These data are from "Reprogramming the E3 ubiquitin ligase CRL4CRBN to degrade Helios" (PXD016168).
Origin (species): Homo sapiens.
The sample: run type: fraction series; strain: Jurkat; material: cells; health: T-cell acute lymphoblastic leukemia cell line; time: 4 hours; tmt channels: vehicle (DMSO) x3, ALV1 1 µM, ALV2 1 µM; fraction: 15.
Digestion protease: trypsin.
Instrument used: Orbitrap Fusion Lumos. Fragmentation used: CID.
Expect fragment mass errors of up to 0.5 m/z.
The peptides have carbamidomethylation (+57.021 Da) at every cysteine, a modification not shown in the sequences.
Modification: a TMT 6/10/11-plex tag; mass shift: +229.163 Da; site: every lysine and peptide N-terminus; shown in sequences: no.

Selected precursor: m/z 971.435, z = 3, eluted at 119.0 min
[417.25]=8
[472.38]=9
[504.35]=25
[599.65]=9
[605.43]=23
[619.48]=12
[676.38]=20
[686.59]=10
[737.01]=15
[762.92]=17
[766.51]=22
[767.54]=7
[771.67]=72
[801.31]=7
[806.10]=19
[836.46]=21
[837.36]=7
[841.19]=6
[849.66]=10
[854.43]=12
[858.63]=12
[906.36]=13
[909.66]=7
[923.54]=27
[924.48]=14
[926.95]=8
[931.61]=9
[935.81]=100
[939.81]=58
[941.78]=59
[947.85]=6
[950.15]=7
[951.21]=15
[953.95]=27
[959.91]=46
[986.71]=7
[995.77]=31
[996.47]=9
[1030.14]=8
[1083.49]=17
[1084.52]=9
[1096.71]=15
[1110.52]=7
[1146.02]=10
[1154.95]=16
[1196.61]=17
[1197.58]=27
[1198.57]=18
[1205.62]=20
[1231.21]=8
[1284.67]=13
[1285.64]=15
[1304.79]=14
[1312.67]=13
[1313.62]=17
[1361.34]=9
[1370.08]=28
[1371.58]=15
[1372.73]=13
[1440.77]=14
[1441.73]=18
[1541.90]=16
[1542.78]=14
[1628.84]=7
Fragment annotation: y3 (417.25), y4 (504.35), y5 (605.43), y6 (676.38), y7 (836.46), y8 (923.54), y9 (1083.49), y10 (1197.58), y12 (1371.58), y12++ (686.59), y13++ (737.01), y14++ (801.31), b2 (472.38), b3 (619.48), b4 (766.51), b7 (1096.71), b9 (1312.67), b10 (1440.77), b11 (1541.90), b11++ (771.67), b12 (1628.84), b15++ (995.77), b12-H2O++ (806.10), b15-H2O++ (986.71), b13-H2O++ or y15-H2O++ (849.66), b13++ or y15++ (858.63), y11 or a9 (1284.67), b4 iso1 (767.54), y7 iso1 (837.36), y8 iso1 (924.48), y9 iso1 (1084.52), y10 iso1 (1198.57), y12 iso1 (1372.73), b11 iso1 (1542.78)
Best candidate: ELFFSDQTDQTSSNCSCATSELR (very strong, 99%)
Molecular formula: C116[13C]4H187N32[15N]O47S2 | Calculated monoisotopic mass: 2911.2803 Da | Matched intensity: 49% | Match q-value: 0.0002 | Protein match: PAS domain-containing serine/threonine-protein kinase (PASK, Q96RG2) | Residues: 745-767 | Species: Homo sapiens | Measured neutral mass: 2911.283 Da | Order taken from the database: E1-L2, S5-Q7, T8-D9, E21-R23